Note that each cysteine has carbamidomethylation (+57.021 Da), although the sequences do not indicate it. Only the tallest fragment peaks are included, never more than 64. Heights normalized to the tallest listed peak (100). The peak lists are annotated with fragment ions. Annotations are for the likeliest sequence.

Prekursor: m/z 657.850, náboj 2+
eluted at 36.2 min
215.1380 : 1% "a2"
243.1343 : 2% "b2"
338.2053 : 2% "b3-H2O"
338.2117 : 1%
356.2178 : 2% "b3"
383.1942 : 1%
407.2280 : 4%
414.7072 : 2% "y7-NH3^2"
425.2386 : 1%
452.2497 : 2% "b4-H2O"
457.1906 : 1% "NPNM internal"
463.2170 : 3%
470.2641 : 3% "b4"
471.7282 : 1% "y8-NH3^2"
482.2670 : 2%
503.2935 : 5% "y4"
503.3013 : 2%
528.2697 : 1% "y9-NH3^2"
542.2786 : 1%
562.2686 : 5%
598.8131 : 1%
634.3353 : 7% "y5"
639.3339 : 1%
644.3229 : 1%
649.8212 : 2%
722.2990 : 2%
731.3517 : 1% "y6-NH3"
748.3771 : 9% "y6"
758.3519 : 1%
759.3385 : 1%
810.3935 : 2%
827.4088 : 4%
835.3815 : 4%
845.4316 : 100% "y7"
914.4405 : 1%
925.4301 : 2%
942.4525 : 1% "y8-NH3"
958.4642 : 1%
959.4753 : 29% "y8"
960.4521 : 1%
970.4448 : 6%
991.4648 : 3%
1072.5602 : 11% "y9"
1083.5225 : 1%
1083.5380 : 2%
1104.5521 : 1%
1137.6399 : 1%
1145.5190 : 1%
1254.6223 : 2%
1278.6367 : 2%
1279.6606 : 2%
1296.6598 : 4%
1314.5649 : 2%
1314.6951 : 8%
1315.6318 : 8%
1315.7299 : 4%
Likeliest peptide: EILNPNMSQLR
How sure: very high
Elemental formula: C55H95N17O18S | Calculated mass: 1313.6762 Da | Matched intensity: 66% | Precursor neutral mass: 1313.685 Da

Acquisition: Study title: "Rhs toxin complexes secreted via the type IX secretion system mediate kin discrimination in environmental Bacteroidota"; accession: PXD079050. Origin (species): Chryseobacterium nematophagum. Sample conditions: material: culture supernatant (secreted proteins); time: overnight culture; extract: TCA precipitation. The digesting enzyme was trypsin. Instrument of acquisition: timsTOF HT.